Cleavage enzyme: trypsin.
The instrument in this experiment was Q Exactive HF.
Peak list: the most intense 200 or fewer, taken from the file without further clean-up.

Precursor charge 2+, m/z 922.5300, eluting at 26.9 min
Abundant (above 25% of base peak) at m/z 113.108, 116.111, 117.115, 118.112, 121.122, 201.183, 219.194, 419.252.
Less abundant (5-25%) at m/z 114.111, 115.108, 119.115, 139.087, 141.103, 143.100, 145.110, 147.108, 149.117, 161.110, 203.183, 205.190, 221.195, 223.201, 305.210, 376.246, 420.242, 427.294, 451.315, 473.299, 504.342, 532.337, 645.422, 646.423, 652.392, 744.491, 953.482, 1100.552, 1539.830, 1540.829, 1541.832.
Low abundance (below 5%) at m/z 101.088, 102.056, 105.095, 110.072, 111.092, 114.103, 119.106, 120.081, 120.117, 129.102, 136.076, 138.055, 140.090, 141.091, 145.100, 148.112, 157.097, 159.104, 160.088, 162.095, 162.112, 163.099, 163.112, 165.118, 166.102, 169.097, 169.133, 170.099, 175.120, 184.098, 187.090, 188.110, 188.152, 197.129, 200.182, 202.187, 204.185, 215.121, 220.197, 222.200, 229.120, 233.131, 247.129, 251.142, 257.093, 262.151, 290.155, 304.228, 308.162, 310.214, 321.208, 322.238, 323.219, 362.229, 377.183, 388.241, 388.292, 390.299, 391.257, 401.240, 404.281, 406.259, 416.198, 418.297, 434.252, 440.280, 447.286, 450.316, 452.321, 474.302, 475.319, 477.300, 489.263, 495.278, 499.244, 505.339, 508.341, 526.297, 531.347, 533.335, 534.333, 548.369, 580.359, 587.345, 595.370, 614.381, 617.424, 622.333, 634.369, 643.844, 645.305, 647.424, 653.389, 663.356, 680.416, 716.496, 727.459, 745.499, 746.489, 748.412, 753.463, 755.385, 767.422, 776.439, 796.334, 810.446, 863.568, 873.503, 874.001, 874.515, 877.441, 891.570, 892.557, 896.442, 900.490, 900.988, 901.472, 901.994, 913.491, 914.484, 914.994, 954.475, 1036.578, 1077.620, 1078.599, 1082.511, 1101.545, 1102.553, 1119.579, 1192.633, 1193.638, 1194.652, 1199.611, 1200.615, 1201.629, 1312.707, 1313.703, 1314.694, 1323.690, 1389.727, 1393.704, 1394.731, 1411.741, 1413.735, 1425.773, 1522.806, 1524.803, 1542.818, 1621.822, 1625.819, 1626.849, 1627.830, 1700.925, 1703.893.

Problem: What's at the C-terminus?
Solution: Lysine, symbol K.

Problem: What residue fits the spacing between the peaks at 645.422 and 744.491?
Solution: A gap of 99.069 fits valine (V), residue mass 99.068.

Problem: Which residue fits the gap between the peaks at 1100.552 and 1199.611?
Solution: The two peaks differ by 99.059; this matches valine (V), residue mass 99.068.

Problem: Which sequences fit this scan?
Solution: [iTRAQ8plex]-NILVFGEDGSGK[iTRAQ8plex] (probable)

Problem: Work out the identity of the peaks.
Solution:
- 451.32: y1
- 508.34: y2
- 595.37: y3
- 652.39: y4
- 767.42: y5
- 953.48: y7
- 1100.55: y8
- 1199.61: y9
- 1312.71: y10
- 1425.77: y11
- 419.25: b1
- 532.34: b2
- 645.42: b3
- 744.49: b4
- 891.57: b5
- 1077.62: b7
- 1192.63: b8
- 1393.70: b11
- 634.37: y4-H2O
- 727.46: b4-NH3
- 391.26: a1
- 504.34: a2
- 617.42: a3
- 716.50: a4
- 863.57: a5
- 102.06: imm(E)
- 305.21: tag ion
- 113.11: reporter ion
- 114.10: reporter ion
- 114.11: reporter ion
- 115.11: reporter ion
- 116.11: reporter ion
- 117.12: reporter ion
- 118.11: reporter ion
- 119.11: reporter ion
- 119.12: reporter ion
- 120.12: reporter ion
- 121.12: reporter ion
- 452.32: y1 iso1
- 533.34: b2 iso1
- 646.42: b3 iso1
- 647.42: b3 iso2
- 745.50: b4 iso1
- 1193.64: b8 iso1
- 1194.65: b8 iso2
- 1200.62: y9 iso1
- 1313.70: y10 iso1